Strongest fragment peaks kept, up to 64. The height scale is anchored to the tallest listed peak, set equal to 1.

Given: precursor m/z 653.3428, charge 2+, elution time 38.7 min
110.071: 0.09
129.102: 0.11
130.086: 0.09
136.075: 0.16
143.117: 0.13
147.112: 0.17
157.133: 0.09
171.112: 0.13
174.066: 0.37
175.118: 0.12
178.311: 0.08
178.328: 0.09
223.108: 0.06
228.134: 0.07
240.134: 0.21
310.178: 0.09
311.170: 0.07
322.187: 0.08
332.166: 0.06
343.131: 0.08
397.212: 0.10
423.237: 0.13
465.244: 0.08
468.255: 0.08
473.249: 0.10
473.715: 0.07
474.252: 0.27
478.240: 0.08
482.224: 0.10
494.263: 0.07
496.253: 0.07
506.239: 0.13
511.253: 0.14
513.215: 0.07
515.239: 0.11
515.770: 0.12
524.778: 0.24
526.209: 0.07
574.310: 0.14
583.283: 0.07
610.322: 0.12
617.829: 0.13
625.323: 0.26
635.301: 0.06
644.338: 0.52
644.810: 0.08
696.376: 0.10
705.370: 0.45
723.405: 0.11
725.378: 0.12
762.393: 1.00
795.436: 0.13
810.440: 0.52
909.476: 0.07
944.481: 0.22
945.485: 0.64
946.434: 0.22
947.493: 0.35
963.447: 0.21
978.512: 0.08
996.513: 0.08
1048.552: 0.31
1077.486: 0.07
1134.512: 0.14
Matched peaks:
* 147.112 = y1
* 310.178 = y2
* 397.212 = y3
* 511.253 = y4
* 610.322 = y5
* 723.405 = y6
* 810.440 = y7
* 947.493 = y8
* 474.252 = y8(2+)
* 1048.552 = y9
* 524.778 = y9(2+)
* 574.310 = y10(2+)
* 617.829 = y11(2+)
* 496.253 = b5
* 583.283 = b6
* 696.376 = b7
* 795.436 = b8
* 909.476 = b9
* 996.513 = b10
* 129.102 = y1-18
* 130.086 = y1-17
* 465.244 = y8-18(2+)
* 515.770 = y9-18(2+)
* 240.134 = b3-18
* 478.240 = b5-18
* 978.512 = b10-18
* 468.255 = a5
* 644.338 = precursor-18(2+)
* 110.071 = imm. H
* 136.075 = imm. Y
Proposed sequence: ASVTHSLVNSYK (99%)
Modified residues: none
Chemical formula: C57H92N16O19
Monoisotopic mass: 1304.6725 Da
Precursor error: -1.1 ppm
Backbone bonds with an ion: 11 of 11
Measured neutral mass: 1304.671 Da
Specificity: one end was not made by the enzyme
Residues the ladder does not order: none

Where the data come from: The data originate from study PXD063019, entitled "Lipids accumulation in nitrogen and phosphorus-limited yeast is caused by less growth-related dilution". The study's record names Yarrowia lipolytica and Rhodotorula toruloides. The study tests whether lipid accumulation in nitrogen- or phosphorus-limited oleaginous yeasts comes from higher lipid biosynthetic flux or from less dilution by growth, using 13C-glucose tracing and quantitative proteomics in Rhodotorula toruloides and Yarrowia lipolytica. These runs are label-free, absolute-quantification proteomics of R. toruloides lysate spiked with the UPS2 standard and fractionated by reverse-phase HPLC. The digestion used trypsin. Dissociation method: HCD.